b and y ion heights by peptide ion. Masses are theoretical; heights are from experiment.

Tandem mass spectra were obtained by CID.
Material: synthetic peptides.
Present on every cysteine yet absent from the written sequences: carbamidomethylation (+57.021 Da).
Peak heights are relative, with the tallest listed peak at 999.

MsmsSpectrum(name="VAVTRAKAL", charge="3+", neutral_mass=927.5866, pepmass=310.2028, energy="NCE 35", peaks={171.113: (120, "b(2)"), 203.139: (10, "y(2)"), 330.214: (50, "y(6)^2"), 371.229: (20, "b(4)"), 379.748: (999, "y(7)^2"), 415.266: (919, "y(8)^2")})

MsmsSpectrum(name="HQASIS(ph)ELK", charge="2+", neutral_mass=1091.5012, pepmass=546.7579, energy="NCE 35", peaks={212.601: (10, "b(4)^2"), 260.197: (330, "y(2)"), 266.125: (290, "b(2)"), 269.143: (20, "b(5)^2"), 278.623: (20, "y(4)^2"), 337.162: (50, "b(3)"), 378.681: (10, "y(6)^2"), 389.239: (40, "y(3)"), 414.199: (30, "y(7)^2"), 417.163: (40, "b(7)^2"), 424.194: (40, "b(4)"), 473.705: (50, "b(8)^2"), 478.228: (50, "y(8)^2"), 537.278: (999, "b(5)"), 556.238: (40, "y(4)"), 669.322: (20, "y(5)"), 704.276: (40, "b(6)"), 756.354: (430, "y(6)"), 827.391: (250, "y(7)"), 833.319: (90, "b(7)"), 946.403: (80, "b(8)"), 955.450: (30, "y(8)")})

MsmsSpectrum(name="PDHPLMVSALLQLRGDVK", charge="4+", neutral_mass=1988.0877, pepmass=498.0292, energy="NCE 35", peaks={147.113: (20, "y(1)"), 175.577: (10, "b(3)^2"), 213.087: (20, "b(2)"), 246.181: (340, "y(2)"), 272.496: (20, "y(7)^3"), 280.645: (100, "b(5)^2"), 310.191: (20, "y(8)^3"), 344.211: (10, "y(6)^2"), 346.165: (160, "b(6)^2"), 347.885: (30, "y(9)^3"), 350.146: (80, "b(3)"), 371.564: (30, "y(10)^3"), 395.699: (130, "b(7)^2"), 400.575: (90, "y(11)^3"), 408.240: (40, "y(7)^2"), 418.230: (20, "y(4)"), 433.598: (50, "y(12)^3"), 439.215: (100, "b(8)^2"), 447.199: (50, "b(4)"), 464.782: (190, "y(8)^2"), 474.734: (130, "b(9)^2"), 477.278: (170, "y(13)^3"), 514.973: (20, "y(14)^3"), 521.324: (260, "y(9)^2"), 524.629: (70, "b(14)^3"), 531.276: (160, "b(10)^2"), 543.636: (20, "b(15)^3"), 547.324: (230, "y(15)^3"), 556.843: (340, "y(10)^2"), 560.283: (150, "b(5)"), 574.331: (10, "y(5)"), 581.979: (270, "b(16)^3"), 587.818: (140, "b(11)^2"), 593.010: (40, "y(16)^3"), 600.359: (999, "y(11)^2"), 615.001: (30, "b(17)^3"), 631.352: (60, "y(17)^3"), 649.893: (460, "y(12)^2"), 651.847: (110, "b(12)^2"), 687.415: (20, "y(6)"), 691.323: (210, "b(6)"), 708.389: (40, "b(13)^2"), 715.413: (490, "y(13)^2"), 790.392: (80, "b(7)"), 820.482: (10, "y(15)^2"), 872.464: (10, "b(16)^2"), 877.424: (20, "b(8)"), 948.461: (40, "b(9)"), 1061.545: (30, "b(10)")})

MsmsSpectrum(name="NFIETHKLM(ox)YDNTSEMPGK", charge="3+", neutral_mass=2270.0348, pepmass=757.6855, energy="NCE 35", peaks={262.119: (140, "b(2)"), 301.187: (360, "y(3)"), 375.203: (220, "b(3)"), 432.228: (150, "y(4)"), 489.713: (20, "y(9)^2"), 492.269: (60, "b(8)^2"), 504.245: (60, "b(4)"), 561.270: (30, "y(5)"), 565.787: (40, "b(9)^2"), 571.245: (30, "y(10)^2"), 605.293: (50, "b(5)"), 644.763: (150, "y(11)^2"), 647.318: (50, "b(10)^2"), 648.302: (160, "y(6)"), 701.305: (100, "y(12)^2"), 704.832: (320, "b(11)^2"), 742.352: (60, "b(6)"), 749.350: (310, "y(7)"), 765.352: (50, "y(13)^2"), 812.377: (60, "b(13)^2"), 833.882: (230, "y(14)^2"), 855.893: (40, "b(14)^2"), 863.393: (240, "y(8)"), 870.447: (70, "b(7)"), 884.406: (420, "y(15)^2"), 920.415: (90, "b(15)^2"), 948.927: (509, "y(16)^2"), 978.420: (230, "y(9)"), 983.531: (60, "b(8)"), 985.935: (400, "b(16)^2"), 1005.469: (999, "y(17)^2"), 1034.461: (40, "b(17)^2"), 1062.972: (40, "b(18)^2"), 1079.003: (20, "y(18)^2"), 1130.566: (20, "b(9)"), 1141.483: (100, "y(10)"), 1288.518: (50, "y(11)"), 1401.603: (30, "y(12)"), 1408.657: (20, "b(11)"), 1710.779: (20, "b(14)")})

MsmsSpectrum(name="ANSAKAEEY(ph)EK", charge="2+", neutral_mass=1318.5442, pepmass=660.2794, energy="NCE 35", peaks={186.087: (10, "b(2)"), 236.629: (10, "b(5)^2"), 273.119: (60, "b(3)"), 344.156: (60, "b(4)"), 472.251: (30, "b(5)"), 488.705: (190, "y(7)^2"), 519.185: (320, "y(3)"), 522.705: (70, "b(9)^2"), 524.223: (90, "y(8)^2"), 543.289: (150, "b(6)"), 567.739: (589, "y(9)^2"), 624.761: (360, "y(10)^2"), 648.228: (220, "y(4)"), 672.331: (130, "b(7)"), 777.270: (90, "y(5)"), 801.374: (170, "b(8)"), 848.307: (999, "y(6)"), 976.402: (370, "y(7)"), 1044.403: (80, "b(9)"), 1047.439: (160, "y(8)"), 1134.471: (190, "y(9)"), 1173.446: (230, "b(10)")})

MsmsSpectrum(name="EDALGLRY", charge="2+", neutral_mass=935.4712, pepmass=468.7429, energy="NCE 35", peaks={182.081: (230, "y(1)"), 245.077: (30, "b(2)"), 311.190: (60, "y(5)^2"), 316.114: (50, "b(3)"), 338.182: (420, "y(2)"), 346.708: (20, "y(6)^2"), 378.206: (90, "b(7)^2"), 429.198: (80, "b(4)"), 451.266: (210, "y(3)"), 486.219: (10, "b(5)"), 508.288: (999, "y(4)"), 599.304: (20, "b(6)"), 621.372: (110, "y(5)"), 692.409: (60, "y(6)"), 755.405: (240, "b(7)")})

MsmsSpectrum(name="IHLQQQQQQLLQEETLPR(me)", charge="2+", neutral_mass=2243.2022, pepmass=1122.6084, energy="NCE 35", peaks={364.234: (150, "b(3)"), 399.271: (140, "y(3)"), 492.293: (130, "b(4)"), 500.319: (280, "y(4)"), 620.352: (200, "b(5)"), 629.362: (360, "y(5)"), 679.881: (10, "b(11)^2"), 743.910: (20, "b(12)^2"), 748.410: (270, "b(6)"), 748.907: (60, "y(12)^2"), 758.404: (569, "y(6)"), 808.431: (20, "b(13)^2"), 876.469: (310, "b(7)"), 876.966: (80, "y(14)^2"), 886.463: (889, "y(7)"), 923.476: (40, "b(15)^2"), 940.995: (20, "y(15)^2"), 980.018: (70, "b(16)^2"), 997.537: (340, "y(16)^2"), 999.547: (999, "y(8)"), 1004.527: (500, "b(8)"), 1066.066: (639, "y(17)^2"), 1112.631: (669, "y(9)"), 1132.586: (300, "b(9)"), 1240.690: (639, "y(10)"), 1245.670: (679, "b(10)"), 1358.754: (779, "b(11)"), 1368.748: (649, "y(11)"), 1486.812: (509, "b(12)"), 1496.807: (629, "y(12)"), 1615.855: (310, "b(13)"), 1624.865: (490, "y(13)"), 1744.898: (260, "b(14)"), 1752.924: (380, "y(14)"), 1845.945: (130, "b(15)"), 1880.982: (370, "y(15)"), 1959.029: (470, "b(16)"), 1994.067: (140, "y(16)")})

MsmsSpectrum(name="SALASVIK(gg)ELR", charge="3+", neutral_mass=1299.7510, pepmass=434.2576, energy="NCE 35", peaks={159.076: (60, "b(2)"), 175.119: (10, "y(1)"), 272.160: (30, "b(3)"), 288.203: (30, "y(2)"), 330.195: (60, "y(4)^2"), 343.198: (10, "b(4)"), 386.737: (70, "y(5)^2"), 417.246: (50, "y(3)"), 479.788: (60, "y(7)^2"), 515.306: (270, "y(8)^2"), 529.298: (10, "b(6)"), 571.848: (999, "y(9)^2"), 607.367: (20, "y(10)^2"), 659.383: (30, "y(4)"), 772.468: (20, "y(5)")})